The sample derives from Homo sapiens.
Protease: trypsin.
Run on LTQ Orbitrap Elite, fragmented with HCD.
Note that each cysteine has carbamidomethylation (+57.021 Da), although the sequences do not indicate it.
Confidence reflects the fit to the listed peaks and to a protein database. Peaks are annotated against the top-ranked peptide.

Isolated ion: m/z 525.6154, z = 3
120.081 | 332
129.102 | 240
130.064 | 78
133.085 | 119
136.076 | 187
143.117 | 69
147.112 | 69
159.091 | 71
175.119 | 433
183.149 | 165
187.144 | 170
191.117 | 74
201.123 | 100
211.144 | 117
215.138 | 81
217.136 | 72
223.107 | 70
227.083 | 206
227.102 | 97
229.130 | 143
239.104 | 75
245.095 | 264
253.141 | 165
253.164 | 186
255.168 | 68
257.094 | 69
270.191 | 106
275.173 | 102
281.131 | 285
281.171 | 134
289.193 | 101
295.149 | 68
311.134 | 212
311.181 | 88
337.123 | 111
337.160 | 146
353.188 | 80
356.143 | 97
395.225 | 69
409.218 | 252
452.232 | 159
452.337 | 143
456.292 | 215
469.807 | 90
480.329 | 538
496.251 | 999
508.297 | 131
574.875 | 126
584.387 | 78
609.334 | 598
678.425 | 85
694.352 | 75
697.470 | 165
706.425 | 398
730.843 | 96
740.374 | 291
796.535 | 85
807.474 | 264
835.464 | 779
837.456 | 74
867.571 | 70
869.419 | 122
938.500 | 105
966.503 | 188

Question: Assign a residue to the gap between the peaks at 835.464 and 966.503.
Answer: A residue mass of 131.040, that of methionine (M), matches the observed gap of 131.039.

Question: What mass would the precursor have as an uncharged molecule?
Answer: The value is 1573.824 Da, the product of (m/z − 1.00728) and 3.

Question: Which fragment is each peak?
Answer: immonium Y (136.076) | y1 (175.119) | PL-CO internal (183.149) | LS internal (201.123) | PL internal (211.144) | PE internal (227.102) | y2-NH3 (229.130) | b2-NH3 (253.164) | b2 (270.191) | b5²⁺ (289.193) | PEE internal (356.143) | y3 (409.218) | a4 (452.337) | b4 (480.329) | y4 (496.251) | y5 (609.334) | a6 (678.425) | b6 (706.425) | y6 (740.374) | a7 (807.474) | b7 (835.464) | y7 (869.419) | b8 (966.503)

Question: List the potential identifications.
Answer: IRPLPEEMLSYAR
P(correct): 0.99

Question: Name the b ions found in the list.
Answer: b2, b4, b5, b6, b7 and b8.